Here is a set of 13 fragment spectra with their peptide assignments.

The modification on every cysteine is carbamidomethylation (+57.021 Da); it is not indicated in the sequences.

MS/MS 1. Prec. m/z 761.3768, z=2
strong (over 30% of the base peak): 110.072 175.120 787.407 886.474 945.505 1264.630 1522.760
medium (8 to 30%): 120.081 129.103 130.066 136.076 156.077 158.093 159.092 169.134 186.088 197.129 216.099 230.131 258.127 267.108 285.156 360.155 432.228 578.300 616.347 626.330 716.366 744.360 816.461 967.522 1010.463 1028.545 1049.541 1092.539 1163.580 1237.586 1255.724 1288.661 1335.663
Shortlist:
* WATNYVANAVQER 99%
Fragment matches:
mz,ion
136.076,imm Y
158.093,y(1)-NH3
159.092,imm W
175.120,y(1)
186.088,AN internal
216.099,TN internal
230.131,a(2)
258.127,b(2)
285.156,VAN internal
716.366,y(6)
787.407,y(7)
886.474,y(8)
1049.541,y(9)
1163.580,y(10)
1264.630,y(11)
1335.663,y(12)

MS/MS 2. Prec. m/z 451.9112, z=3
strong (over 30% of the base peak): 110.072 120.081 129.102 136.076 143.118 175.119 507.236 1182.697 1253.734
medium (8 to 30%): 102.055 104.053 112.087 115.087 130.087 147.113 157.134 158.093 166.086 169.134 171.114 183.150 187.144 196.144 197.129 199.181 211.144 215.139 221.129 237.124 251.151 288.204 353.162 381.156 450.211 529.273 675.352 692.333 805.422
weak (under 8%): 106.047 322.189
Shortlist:
* KIIIDTYGGMSR 90%
Fragment matches:
mz,ion
104.053,imm M
112.087,imm R-NH3
136.076,imm Y
158.093,y(1)-NH3
169.134,b(3)-H2O²⁺
175.119,y(1)
450.211,y(4)
507.236,y(5)

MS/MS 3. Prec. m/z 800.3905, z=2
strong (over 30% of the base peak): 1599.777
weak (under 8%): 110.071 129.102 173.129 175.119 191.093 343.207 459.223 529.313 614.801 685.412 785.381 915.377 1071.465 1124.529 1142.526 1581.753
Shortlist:
* SIGNSPEDDRPSIGR 90%
Fragment matches:
mz,ion
173.129,a(2)
175.119,y(1)
459.223,b(5)
529.313,y(5)
614.801,y(11)²⁺
685.412,y(6)
915.377,b(9)
1071.465,b(10)
1124.529,y(10)-NH3
1599.777,precursor

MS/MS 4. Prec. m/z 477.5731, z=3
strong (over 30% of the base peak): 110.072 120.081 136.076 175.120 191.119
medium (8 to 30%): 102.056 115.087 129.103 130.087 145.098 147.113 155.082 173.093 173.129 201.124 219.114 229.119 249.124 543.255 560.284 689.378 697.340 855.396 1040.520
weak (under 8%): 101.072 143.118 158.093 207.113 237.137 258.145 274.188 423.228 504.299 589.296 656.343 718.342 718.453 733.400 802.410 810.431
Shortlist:
* AFTATEIHHFEK 99%
Fragment matches:
mz,ion
102.056,imm E
110.072,imm H
120.081,imm F
129.103,y(1)-H2O
130.087,y(1)-NH3
145.098,TA-CO internal
147.113,y(1)
155.082,TA-H2O internal
173.093,TA internal
191.119,a(2)
219.114,b(2)
249.124,FT internal
258.145,y(2)-H2O
423.228,y(3)
543.255,y(4)-NH3
560.284,y(4)
697.340,y(5)
810.431,y(6)
1040.520,y(8)

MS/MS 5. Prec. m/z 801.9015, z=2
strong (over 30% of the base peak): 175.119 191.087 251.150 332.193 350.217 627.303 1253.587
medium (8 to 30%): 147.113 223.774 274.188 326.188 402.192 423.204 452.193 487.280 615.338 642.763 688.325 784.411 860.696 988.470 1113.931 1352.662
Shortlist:
* LHVHQADPSGASEVR 90%
Fragment matches:
mz,ion
175.119,y(1)
251.150,b(2)
274.188,y(2)
350.217,b(3)
452.193,HQAD internal
487.280,b(4)
615.338,b(5)
627.303,y(12)²⁺
688.325,y(7)-NH3
988.470,y(10)
1253.587,y(12)
1352.662,y(13)

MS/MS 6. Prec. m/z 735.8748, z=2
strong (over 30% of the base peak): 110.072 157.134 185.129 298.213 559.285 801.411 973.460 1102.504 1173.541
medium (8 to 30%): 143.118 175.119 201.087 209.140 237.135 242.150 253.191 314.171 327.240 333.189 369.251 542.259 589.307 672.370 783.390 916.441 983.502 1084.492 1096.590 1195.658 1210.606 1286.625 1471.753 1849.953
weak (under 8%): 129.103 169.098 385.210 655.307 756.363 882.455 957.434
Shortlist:
* ALLAEGDELPEGTR 99%
Fragment matches:
mz,ion
157.134,a(2)
175.119,y(1)
185.129,b(2)
201.087,AE internal
298.213,b(3)
314.171,LAE internal
333.189,y(3)
369.251,b(4)
542.259,y(5)-NH3
559.285,y(5)
672.370,y(6)
801.411,y(7)
916.441,y(8)
973.460,y(9)
1084.492,y(10)-H2O
1102.504,y(10)
1173.541,y(11)
1286.625,y(12)

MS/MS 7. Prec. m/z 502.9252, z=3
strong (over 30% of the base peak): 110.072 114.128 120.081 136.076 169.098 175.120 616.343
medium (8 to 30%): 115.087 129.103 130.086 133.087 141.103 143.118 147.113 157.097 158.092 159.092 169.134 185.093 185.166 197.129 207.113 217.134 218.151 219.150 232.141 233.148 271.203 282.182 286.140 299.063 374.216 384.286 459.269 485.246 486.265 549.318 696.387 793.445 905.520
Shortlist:
* FSPVMETVIEQAR 90%
Fragment matches:
mz,ion
120.081,imm F
158.092,y(1)-NH3
175.120,y(1)
207.113,a(2)
374.216,y(3)
485.246,y(4)-H2O
616.343,y(5)

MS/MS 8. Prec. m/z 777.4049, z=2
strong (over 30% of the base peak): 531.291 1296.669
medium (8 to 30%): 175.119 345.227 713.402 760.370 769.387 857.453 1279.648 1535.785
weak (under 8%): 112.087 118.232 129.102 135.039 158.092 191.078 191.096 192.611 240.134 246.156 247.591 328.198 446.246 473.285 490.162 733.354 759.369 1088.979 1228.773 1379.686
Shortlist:
* KEPGERPSAENLAR 90%
Fragment matches:
mz,ion
112.087,imm R-NH3
158.092,y(1)-NH3
175.119,y(1)
240.134,b(2)-H2O
246.156,y(2)
473.285,y(4)
857.453,y(8)
1279.648,y(12)-NH3
1296.669,y(12)
1379.686,b(13)

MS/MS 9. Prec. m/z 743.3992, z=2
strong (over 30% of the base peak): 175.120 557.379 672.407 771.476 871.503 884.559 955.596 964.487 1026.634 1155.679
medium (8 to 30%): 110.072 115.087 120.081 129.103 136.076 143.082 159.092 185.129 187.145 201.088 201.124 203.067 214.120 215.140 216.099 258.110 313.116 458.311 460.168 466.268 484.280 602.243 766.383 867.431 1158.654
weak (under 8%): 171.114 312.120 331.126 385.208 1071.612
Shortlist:
* DSQEAALVDVAVLR 99%
Fragment matches:
mz,ion
115.087,AA-CO internal
143.082,AA internal
171.114,VA internal
175.120,y(1)
185.129,AL internal
201.088,EA internal
203.067,b(2)
216.099,SQ internal
258.110,QE internal
313.116,b(3)-H2O
331.126,b(3)
385.208,EAAL internal
458.311,y(4)
460.168,b(4)
557.379,y(5)
602.243,b(6)
672.407,y(6)
771.476,y(7)
884.559,y(8)
955.596,y(9)
1026.634,y(10)
1155.679,y(11)

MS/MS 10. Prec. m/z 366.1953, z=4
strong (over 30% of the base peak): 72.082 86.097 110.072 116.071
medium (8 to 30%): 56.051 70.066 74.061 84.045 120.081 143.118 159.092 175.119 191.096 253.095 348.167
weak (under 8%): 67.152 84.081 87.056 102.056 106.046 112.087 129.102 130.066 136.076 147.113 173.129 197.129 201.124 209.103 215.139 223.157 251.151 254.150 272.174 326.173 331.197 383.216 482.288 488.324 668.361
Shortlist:
* TDHLDVLWVHAR 90%
Fragment matches:
mz,ion
72.082,imm V
74.061,a(1)
86.097,imm L/I
110.072,imm H
112.087,imm R-NH3
159.092,imm W
175.119,y(1)
209.103,HA internal
223.157,HL-CO internal
251.151,HL internal
253.095,DH internal
326.173,y(5)-NH3²⁺
383.216,y(3)
482.288,y(4)
668.361,y(5)

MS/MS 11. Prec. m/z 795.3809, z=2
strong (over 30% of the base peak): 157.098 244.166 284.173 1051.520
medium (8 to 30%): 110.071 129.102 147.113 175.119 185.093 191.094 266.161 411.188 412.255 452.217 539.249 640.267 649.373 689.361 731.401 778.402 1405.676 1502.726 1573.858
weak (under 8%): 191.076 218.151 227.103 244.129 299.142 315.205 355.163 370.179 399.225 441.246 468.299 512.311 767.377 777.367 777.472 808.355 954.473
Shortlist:
* SPPEQPGGGQENPAPK 99%
Fragment matches:
mz,ion
129.102,y(1)-H2O
147.113,y(1)
157.098,a(2)
185.093,b(2)
227.103,PE internal
244.166,y(2)
315.205,y(3)
355.163,PEQ internal
411.188,b(4)
412.255,y(4)
452.217,PPEQ internal
539.249,b(5)
954.473,y(10)
1051.520,y(11)
1405.676,y(14)
1502.726,y(15)

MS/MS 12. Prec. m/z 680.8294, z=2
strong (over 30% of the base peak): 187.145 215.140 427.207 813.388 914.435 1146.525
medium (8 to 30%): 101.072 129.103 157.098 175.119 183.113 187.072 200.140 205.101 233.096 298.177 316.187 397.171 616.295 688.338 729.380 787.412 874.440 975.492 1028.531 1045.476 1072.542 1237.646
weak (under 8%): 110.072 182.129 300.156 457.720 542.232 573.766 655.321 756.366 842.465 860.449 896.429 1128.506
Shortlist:
* TITMTGTLDHDR 99%
Fragment matches:
mz,ion
110.072,imm H
175.119,y(1)
187.145,a(2)
205.101,TM-CO internal
215.140,b(2)
233.096,TM internal
298.177,b(3)-H2O
316.187,b(3)
427.207,y(3)
457.720,y(8)²⁺
542.232,y(4)
573.766,y(10)²⁺
655.321,y(5)
688.338,b(7)-H2O
756.366,y(6)
813.388,y(7)
896.429,y(8)-H2O
914.435,y(8)
1045.476,y(9)
1128.506,y(10)-H2O
1146.525,y(10)

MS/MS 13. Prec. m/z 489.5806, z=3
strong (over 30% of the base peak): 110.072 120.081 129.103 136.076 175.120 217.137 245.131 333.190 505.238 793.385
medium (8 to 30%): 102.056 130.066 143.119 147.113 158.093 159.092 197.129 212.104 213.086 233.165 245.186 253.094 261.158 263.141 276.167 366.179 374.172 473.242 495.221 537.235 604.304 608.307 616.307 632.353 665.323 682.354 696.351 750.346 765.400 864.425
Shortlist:
* YPFEVNLVGDASR 99%
Fragment matches:
mz,ion
102.056,imm E
120.081,imm F
136.076,imm Y
158.093,y(1)-NH3
175.120,y(1)
333.190,y(3)
374.172,PFE internal
473.242,PFEV internal
505.238,y(5)
537.235,b(4)
604.304,y(6)
750.346,b(6)

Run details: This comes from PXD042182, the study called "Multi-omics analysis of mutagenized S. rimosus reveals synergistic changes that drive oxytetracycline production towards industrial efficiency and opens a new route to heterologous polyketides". Taxonomy: Streptomyces rimosus subsp. rimosus. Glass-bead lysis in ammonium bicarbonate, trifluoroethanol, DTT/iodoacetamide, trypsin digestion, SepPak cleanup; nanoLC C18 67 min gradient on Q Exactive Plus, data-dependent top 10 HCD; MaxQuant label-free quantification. Enzyme used for proteolysis: trypsin. Fragment peaks have been charge-reduced to 1+ wherever their charge could be determined.